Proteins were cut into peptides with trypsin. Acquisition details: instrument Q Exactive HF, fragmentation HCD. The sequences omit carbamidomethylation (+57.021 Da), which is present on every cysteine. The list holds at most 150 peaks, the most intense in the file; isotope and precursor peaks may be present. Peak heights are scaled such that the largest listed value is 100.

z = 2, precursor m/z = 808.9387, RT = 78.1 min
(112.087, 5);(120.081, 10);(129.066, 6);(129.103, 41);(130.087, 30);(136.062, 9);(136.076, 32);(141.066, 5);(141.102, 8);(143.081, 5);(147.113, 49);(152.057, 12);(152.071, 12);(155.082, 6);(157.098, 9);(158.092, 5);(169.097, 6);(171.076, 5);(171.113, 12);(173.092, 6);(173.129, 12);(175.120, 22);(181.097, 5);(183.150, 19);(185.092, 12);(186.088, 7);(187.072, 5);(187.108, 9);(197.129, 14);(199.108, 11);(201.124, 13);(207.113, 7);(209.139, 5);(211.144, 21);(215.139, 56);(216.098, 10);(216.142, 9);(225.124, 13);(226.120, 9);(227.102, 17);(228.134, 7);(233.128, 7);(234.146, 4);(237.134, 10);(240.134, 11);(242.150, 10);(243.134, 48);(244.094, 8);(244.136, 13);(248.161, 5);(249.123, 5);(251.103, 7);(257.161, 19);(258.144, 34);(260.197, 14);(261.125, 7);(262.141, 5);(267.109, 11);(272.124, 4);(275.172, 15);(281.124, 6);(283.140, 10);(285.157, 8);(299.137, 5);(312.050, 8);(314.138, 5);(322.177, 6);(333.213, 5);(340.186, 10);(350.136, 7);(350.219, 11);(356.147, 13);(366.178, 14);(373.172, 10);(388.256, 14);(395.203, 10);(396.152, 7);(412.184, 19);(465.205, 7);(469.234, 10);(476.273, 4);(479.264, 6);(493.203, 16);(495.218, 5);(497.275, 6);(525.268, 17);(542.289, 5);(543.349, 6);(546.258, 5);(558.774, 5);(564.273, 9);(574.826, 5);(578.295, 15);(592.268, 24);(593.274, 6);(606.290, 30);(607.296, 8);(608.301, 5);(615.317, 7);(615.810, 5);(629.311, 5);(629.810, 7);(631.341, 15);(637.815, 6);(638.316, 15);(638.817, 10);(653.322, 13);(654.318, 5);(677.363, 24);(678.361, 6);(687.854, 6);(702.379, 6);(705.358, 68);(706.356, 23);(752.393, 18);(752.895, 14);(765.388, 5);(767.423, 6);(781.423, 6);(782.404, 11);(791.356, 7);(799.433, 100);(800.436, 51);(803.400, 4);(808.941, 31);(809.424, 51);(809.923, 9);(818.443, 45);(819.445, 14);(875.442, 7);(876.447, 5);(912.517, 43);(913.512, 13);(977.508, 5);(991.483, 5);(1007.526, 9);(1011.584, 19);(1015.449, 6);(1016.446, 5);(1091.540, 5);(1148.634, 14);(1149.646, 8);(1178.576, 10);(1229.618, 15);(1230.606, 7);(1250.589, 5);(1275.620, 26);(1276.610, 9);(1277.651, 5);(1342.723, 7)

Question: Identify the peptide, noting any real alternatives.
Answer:
1) LPEEHVIPAGGELQK | 0.99

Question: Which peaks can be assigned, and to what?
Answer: y1-H2O 129.10; y1-NH3 130.09; y1 147.11; a2 183.15; int(AGG) 186.09; b2 211.14; int(PAG) 226.12; int(GGE) 244.09; y2-H2O 257.16; y2-NH3 258.14; y2 275.17; int(PAGG) 283.14; b3-H2O 322.18; b3 340.19; int(HVI) 350.22; int(PEE) 356.15; int(EHV) 366.18; y3 388.26; int(EEH) 396.15; int(PAGGE) 412.18; b4 469.23; int(EHVI) 479.26; int(PEEH) 493.20; int(EEHV) 495.22; int(PAGGEL) 525.27; y11(2+) 574.83; a5 578.30; b5 606.29; b5 iso1 607.30; b5 iso2 608.30; b12(2+) 615.32; y6 631.34; a6 677.36; a6 iso1 678.36; y7 702.38; b6 705.36; b6 iso1 706.36; y14(2+) 752.39; y14(2+) iso1 752.90; y8-H2O 781.42; y8-NH3 782.40; y8 799.43; y8 iso1 800.44; precursor(2+) 808.94; b7 818.44; b7 iso1 819.45; y9 912.52; y10 1011.58; y11 1148.63; y11 iso1 1149.65; b12 1229.62

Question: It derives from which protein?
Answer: SMP-LTD domain-containing protein (tex-2, H2L080, Caenorhabditis elegans), residues 56 to 70; the same sequence is also encoded elsewhere (other genes: 1).